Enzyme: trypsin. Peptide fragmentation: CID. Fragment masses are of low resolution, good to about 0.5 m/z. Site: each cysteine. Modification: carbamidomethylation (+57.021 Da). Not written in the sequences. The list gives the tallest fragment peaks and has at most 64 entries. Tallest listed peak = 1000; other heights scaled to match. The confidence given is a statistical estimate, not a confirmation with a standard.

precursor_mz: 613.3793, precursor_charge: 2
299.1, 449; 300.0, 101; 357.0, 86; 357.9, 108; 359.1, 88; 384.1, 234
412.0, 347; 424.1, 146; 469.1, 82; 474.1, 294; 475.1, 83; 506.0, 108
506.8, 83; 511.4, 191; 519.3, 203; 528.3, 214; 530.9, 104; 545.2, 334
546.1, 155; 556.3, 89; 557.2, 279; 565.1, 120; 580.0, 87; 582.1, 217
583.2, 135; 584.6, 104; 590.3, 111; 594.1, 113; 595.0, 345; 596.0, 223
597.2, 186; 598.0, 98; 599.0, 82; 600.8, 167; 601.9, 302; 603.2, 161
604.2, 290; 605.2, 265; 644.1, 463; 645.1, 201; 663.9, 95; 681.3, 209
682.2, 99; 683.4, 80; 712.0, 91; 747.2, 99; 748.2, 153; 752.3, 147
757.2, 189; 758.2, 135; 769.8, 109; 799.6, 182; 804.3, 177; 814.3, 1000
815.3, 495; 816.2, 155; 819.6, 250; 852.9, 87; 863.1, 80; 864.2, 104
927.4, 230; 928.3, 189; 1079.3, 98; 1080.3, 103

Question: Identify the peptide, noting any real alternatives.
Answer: LGQIGLVADLVK 99%

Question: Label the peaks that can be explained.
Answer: 299.1: b3, 384.1: a4, 412.0: b4, 469.1: b5, 474.1: y4, 475.1: y4 iso1, 528.3: y10++, 545.2: y5, 546.1: y5 iso1, 582.1: b6, 604.2: parent-H2O++, 644.1: y6, 645.1: y6 iso1, 681.3: b7, 682.2: b7 iso1, 752.3: b8, 757.2: y7, 814.3: y8, 815.3: y8 iso1, 927.4: y9